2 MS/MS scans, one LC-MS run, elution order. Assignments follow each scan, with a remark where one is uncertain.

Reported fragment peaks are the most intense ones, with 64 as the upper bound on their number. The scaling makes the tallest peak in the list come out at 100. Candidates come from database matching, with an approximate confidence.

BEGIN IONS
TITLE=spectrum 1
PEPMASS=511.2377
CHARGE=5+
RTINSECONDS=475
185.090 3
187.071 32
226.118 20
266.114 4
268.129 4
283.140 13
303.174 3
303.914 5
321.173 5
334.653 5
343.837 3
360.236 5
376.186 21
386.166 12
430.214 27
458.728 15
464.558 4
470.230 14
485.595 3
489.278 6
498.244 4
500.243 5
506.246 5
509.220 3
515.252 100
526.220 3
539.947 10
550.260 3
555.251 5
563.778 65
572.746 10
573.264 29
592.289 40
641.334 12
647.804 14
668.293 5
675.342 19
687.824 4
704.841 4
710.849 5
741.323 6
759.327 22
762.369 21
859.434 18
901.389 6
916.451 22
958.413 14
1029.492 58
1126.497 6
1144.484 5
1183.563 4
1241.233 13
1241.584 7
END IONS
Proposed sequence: GESGNKGEP[+15.9949]GSAGPQGPP[+15.9949]GPSGEEGKR (0.70)
Assigned peaks:
- internal-PS, 185.090
- b2, 187.071
- internal-PQ, 226.118
- internal-GPP[+15.9949], 268.129
- internal-GPQ, 283.140
- y10 3+, 343.837
- y3, 360.236
- y11 3+, 376.186
- internal-P[+15.9949]GSAG, 386.166
- y8 2+, 430.214
- y9 2+, 458.728
- y14 3+, 470.230
- y4, 489.278
- y10-H2O 2+, 506.246
- y10 2+, 515.252
- internal-PQGPP[+15.9949]G, 550.260
- b6-H2O, 555.251
- y11 2+, 563.778
- b13 2+, 572.746
- b6, 573.264
- y12 2+, 592.289
- y13-NH3 2+, 647.804
- y6, 675.342
- y14 2+, 704.841
- b8-H2O, 741.323
- b8, 759.327
- y7, 762.369
- y8, 859.434
- y9, 916.451
- y10, 1029.492
- b13, 1144.484
- y12, 1183.563

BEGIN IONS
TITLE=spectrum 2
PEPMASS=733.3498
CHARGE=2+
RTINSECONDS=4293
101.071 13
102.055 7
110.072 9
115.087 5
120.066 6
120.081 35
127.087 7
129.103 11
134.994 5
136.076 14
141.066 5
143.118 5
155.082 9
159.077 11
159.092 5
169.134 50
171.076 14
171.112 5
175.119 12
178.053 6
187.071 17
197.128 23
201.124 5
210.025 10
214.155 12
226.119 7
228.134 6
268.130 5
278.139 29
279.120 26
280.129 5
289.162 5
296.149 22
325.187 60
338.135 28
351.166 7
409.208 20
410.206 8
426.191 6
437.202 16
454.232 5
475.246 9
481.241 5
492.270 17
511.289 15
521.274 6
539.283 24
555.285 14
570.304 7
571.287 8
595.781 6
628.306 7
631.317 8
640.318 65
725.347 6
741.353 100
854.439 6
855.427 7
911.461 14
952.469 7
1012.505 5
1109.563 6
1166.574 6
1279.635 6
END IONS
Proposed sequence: GEP[+15.9949]GPTGLP[+15.9949]GPP[+15.9949]GER (0.70)
Assigned peaks:
- imm. E, 102.055
- a2, 159.077
- y1, 175.119
- b2, 187.071
- internal-P[+15.9949]GP, 268.130
- internal-P[+15.9949]GPTGL, 539.283
- y11 2+, 555.285
- y5, 571.287
- y6, 628.306
- y13-H2O 2+, 631.317
- y13 2+, 640.318
- b8, 725.347
- y7, 741.353
- y8, 854.439
- y9, 911.461
- y10, 1012.505
- y11, 1109.563
- y12, 1166.574
- y13, 1279.635

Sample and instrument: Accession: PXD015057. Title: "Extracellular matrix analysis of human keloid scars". Species of origin: Homo sapiens. Digest: trypsin. For these measurements the instrument was Q Exactive.